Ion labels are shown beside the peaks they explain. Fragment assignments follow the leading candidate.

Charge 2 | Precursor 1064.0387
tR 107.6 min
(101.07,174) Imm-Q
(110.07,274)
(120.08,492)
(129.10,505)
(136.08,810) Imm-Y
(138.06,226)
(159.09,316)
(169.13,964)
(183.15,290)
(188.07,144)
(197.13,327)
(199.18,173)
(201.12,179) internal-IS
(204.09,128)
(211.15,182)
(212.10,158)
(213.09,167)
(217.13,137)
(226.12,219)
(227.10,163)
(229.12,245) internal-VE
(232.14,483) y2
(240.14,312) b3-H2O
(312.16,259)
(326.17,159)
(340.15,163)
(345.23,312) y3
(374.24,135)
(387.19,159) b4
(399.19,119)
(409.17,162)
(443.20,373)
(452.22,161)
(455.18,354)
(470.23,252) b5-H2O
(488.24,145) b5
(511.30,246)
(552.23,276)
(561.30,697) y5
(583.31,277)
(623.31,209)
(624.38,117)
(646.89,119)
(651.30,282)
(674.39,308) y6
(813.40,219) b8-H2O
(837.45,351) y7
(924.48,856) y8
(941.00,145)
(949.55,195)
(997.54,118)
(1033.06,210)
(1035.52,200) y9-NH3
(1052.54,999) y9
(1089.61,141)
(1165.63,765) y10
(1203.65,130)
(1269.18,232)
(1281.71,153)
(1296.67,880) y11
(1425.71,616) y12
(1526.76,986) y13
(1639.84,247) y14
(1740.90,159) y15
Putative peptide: ASVETLTEMLQSYISEIGR
P(correct): 99%
Precursor error: +3.0 ppm
Bond coverage: 13 of 18
Taxon: Homo sapiens
Measured neutral mass: 2126.063 Da
Residues whose order the peaks leave open: A1-E4, S15-E16, G18-R19

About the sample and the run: Sample from Homo sapiens. The proteins underwent trypsin digestion. The fragments were produced by HCD.